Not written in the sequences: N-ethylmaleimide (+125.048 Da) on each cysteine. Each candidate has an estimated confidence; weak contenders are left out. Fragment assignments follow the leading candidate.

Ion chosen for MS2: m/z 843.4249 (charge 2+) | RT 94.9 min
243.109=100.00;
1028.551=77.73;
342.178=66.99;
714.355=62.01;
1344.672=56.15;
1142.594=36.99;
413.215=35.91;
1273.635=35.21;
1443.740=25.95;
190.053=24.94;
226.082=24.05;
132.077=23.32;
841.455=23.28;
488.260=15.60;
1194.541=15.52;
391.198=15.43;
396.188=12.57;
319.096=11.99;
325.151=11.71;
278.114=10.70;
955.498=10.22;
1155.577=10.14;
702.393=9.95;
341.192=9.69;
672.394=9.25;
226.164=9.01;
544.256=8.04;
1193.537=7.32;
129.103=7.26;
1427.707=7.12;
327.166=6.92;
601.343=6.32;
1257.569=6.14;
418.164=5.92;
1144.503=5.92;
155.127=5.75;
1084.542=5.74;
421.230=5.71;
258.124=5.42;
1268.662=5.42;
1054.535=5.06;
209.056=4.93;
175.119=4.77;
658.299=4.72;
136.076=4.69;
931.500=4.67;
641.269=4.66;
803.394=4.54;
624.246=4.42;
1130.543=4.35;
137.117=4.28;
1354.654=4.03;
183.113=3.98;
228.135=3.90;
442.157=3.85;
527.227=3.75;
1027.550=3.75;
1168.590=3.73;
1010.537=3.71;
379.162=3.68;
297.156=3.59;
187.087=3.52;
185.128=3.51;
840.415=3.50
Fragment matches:
m/z 155.13: y1 +K(+8)
m/z 226.16: y2 +A
m/z 341.19: y3 +D
m/z 488.26: y4 +F
m/z 601.34: y5 +I
m/z 702.39: y6 +T
m/z 931.50: y8 +TQ
m/z 1028.55: y9 +P
m/z 1142.59: y10 +N
m/z 1273.64: y11 +M
m/z 1344.67: y12 +A
m/z 1443.74: y13 +V
m/z 243.11: b2 +NQ
m/z 342.18: b3 +V
m/z 413.22: b4 +A
m/z 544.26: b5 +M
m/z 658.30: b6 +N
m/z 137.12: y1-H2O
m/z 1010.54: y9-H2O
m/z 226.08: b2-NH3
m/z 325.15: b3-NH3
m/z 396.19: b4-NH3
m/z 527.23: b5-NH3
m/z 641.27: b6-NH3
m/z 228.14: int QV
m/z 327.17: int PTQ
Best hit: NQVAMNPTQTIFDAK(+8)
Match confidence: 99%
Modified residues: a heavy SILAC label on K15; Molecular formula: C66[13C]6H116N18[15N]2O24S; Theoretical neutral mass: 1684.8334 Da; Share of listed intensity explained: 63%; Backbone bonds with an ion: 12 of 14; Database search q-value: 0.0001; Source protein: Heat shock 70 kDa protein cognate 4 (Hsc70-4, P11147); Order not shown by the fragments: N1-Q2, T8-Q9

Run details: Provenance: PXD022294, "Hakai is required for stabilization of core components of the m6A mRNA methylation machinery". Species of origin: Drosophila melanogaster. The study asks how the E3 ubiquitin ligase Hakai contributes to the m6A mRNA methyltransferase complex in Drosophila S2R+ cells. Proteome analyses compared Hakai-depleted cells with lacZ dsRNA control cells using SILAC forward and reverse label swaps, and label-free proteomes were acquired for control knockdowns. Recorded for this sample: strain: S2R+; material: cells; silac mix: Hakai knockdown (heavy) vs lacZ control knockdown (light), forward. Proteins were proteolysed with trypsin. How were the spectra acquired? On Q Exactive Plus, using HCD.